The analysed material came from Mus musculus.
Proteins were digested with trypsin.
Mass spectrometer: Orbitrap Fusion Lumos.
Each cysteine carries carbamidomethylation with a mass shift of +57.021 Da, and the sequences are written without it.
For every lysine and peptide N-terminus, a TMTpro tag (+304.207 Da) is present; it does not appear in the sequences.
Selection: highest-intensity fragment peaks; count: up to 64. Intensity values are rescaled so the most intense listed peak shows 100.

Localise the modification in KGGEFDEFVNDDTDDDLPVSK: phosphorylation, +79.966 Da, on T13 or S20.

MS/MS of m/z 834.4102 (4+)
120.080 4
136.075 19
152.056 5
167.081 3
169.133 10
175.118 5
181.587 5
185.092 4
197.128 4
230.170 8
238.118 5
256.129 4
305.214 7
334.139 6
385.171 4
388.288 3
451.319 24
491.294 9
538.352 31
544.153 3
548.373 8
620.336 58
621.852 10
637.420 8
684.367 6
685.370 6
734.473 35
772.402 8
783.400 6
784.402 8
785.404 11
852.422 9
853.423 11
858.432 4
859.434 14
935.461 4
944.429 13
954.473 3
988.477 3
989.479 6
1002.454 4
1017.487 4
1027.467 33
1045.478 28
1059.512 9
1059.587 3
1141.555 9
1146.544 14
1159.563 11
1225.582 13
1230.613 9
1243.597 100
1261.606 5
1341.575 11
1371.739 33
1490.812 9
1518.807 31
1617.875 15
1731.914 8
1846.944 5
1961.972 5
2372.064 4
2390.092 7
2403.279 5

The ion evidence from y2+ at 538.352, y3+ at 637.420 and y4+ at 734.473 matches a modified T13 and not a modification on S20. Assigned site T13: KGGEFDEFVNDDT[+79.9663]DDDLPVSK.

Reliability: very strong
Annotated peaks:
734.473: y4+
1371.739: b7+
538.352: y2+
1518.807: b8+
451.319: y1+
1617.875: b9+
621.852: b6++
1490.812: a8+
1731.914: b10+
637.420: y3+
2390.092: b16-H3PO4+
305.214: tag ion
334.139: int(GEF)
1961.972: b12+
1846.944: b11+
120.080: immonium F